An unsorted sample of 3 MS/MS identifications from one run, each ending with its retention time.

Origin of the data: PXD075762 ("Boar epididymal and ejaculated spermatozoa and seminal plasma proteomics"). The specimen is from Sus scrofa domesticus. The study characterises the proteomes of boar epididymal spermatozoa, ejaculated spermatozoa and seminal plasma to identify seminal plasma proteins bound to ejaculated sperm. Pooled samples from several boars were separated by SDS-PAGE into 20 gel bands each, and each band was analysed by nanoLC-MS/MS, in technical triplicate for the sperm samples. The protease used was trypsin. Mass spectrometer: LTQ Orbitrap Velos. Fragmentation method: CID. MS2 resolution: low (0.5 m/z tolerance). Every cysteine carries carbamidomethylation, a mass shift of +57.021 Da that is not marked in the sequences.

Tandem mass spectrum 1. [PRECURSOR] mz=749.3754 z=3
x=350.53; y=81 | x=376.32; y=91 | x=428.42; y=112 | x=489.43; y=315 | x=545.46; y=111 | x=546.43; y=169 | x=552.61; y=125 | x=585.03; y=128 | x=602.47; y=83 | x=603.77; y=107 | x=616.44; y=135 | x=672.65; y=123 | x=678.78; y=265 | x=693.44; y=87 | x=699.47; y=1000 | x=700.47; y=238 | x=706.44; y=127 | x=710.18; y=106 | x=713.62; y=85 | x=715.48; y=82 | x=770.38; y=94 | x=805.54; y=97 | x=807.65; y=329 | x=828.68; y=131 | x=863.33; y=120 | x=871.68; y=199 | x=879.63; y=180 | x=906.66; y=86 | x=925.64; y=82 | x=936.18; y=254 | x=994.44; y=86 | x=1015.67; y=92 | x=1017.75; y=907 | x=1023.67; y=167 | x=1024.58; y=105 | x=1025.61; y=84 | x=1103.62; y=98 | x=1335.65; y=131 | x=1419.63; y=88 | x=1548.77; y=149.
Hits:
- LVYEQDGPLKCDEPILSNR | secure
Ions assigned: 350.53 y6++, 376.32 y3 or b3, 489.43 y4, 552.61 y9++, 602.47 y5, 616.44 y10++ or b5-NH3, 678.78 y17+++, 699.47 y6, 700.47 y6 isotope, 710.18 b12++, 805.54 b7, 807.65 y14++, 828.68 y7, 871.68 y15++, 879.63 b15++, 925.64 y8-H2O, 936.18 y16++ or b16++, 1015.67 b9, 1017.75 y17++, 1103.62 y9
Retention time: 51.4 min

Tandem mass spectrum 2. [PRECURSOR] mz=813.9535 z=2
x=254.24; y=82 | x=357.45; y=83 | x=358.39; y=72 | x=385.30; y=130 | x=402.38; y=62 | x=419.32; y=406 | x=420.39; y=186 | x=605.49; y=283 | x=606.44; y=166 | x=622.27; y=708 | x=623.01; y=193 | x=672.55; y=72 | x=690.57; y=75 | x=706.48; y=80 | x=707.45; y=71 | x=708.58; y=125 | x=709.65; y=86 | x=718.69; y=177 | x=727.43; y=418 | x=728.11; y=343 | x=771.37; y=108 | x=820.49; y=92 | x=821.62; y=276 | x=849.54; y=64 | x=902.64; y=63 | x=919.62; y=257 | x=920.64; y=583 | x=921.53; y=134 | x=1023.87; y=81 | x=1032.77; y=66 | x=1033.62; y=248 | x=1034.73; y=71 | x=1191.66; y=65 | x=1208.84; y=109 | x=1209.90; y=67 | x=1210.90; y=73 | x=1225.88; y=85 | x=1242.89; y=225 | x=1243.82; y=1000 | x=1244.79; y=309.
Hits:
- SSPLPLIVNTWPFR | secure
Ions assigned: 254.24 b3-H2O, 357.45 a4, 385.30 b4, 402.38 y3-NH3, 419.32 y3, 605.49 y4, 622.27 y10++, 690.57 b7-H2O, 706.48 y5, 708.58 b7, 820.49 y6, 902.64 y7-NH3, 919.62 y7, 1032.77 y8, 1191.66 b11-NH3, 1208.84 b11, 1209.90 b11 isotope, 1225.88 y10-NH3, 1242.89 y10
Retention time: 88.4 min

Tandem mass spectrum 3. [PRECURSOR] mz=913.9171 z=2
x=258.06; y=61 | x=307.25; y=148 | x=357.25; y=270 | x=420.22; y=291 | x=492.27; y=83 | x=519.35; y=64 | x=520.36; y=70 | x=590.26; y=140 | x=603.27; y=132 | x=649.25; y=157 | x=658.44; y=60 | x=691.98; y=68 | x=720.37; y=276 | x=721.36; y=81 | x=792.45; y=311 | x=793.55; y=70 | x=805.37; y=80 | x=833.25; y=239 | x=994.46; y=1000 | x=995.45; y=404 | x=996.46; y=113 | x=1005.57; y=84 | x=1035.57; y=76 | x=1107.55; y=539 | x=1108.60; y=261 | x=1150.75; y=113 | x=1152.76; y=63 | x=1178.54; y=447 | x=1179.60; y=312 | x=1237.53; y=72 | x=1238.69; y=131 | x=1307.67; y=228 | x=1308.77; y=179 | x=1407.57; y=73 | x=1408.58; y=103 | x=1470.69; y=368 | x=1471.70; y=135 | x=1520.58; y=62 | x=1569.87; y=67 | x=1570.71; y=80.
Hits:
- PCVYEALSDSDAVLCK | secure
Ions assigned: 258.06 b2, 307.25 y2, 357.25 b3, 420.22 y3, 492.27 a4, 519.35 y4, 520.36 b4, 590.26 y5, 649.25 b5, 720.37 b6, 721.36 b6 isotope, 792.45 y7, 793.55 y7 isotope, 805.37 a7, 833.25 b7, 994.46 y9, 995.45 y9 isotope, 1035.57 b9, 1107.55 y10, 1108.60 y10 isotope, 1178.54 y11, 1179.60 y11 isotope, 1237.53 b11, 1307.67 y12, 1308.77 y12 isotope, 1407.57 b13, 1470.69 y13, 1471.70 y13 isotope, 1520.58 b14, 1569.87 y14, 1570.71 y14 isotope
Retention time: 61.4 min